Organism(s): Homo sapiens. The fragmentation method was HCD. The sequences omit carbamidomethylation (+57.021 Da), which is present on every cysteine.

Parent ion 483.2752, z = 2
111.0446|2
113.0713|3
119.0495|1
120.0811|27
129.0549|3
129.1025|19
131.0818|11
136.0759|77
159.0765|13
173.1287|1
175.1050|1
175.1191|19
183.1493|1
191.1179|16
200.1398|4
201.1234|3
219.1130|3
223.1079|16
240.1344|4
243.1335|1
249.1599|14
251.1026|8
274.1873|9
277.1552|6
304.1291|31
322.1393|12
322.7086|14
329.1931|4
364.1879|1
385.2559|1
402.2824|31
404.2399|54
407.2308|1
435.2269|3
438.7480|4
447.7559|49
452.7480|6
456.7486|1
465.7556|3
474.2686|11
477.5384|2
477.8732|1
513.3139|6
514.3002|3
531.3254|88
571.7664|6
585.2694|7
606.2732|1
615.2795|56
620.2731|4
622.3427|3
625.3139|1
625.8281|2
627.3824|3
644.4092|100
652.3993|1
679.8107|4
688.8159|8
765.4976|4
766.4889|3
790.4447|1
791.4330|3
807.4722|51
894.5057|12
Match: ASYLEKVR
Confidence: 50%
Other possibilities: ASYIEKVR, probability 50%
These differ only by I and L, which have the same mass.
Neutral mass: 964.536 Da
Labelled peaks (first sequence): 131.0818 -> a(2) | 136.0759 -> immonium Y | 159.0765 -> b(2) | 175.1191 -> y(1) | 223.1079 -> internal SY-28 | 243.1335 -> internal LE | 249.1599 -> internal YL-28 | 251.1026 -> internal SY | 274.1873 -> y(2) | 277.1552 -> internal YL | 304.1291 -> b(3)-18 | 322.1393 -> b(3) | 322.7086 -> y(5)(2+) | 364.1879 -> internal SYL | 385.2559 -> y(3)-17 | 402.2824 -> y(3) | 404.2399 -> y(6)(2+) | 407.2308 -> a(4) | 435.2269 -> b(4) | 438.7480 -> y(7)-18(2+) | 447.7559 -> y(7)(2+) | 474.2686 -> prec-18(2+) | 513.3139 -> y(4)-18 | 514.3002 -> y(4)-17 | 531.3254 -> y(4) | 627.3824 -> y(5)-17 | 644.4092 -> y(5) | 790.4447 -> y(6)-17 | 791.4330 -> b(7) | 807.4722 -> y(6) | 894.5057 -> y(7)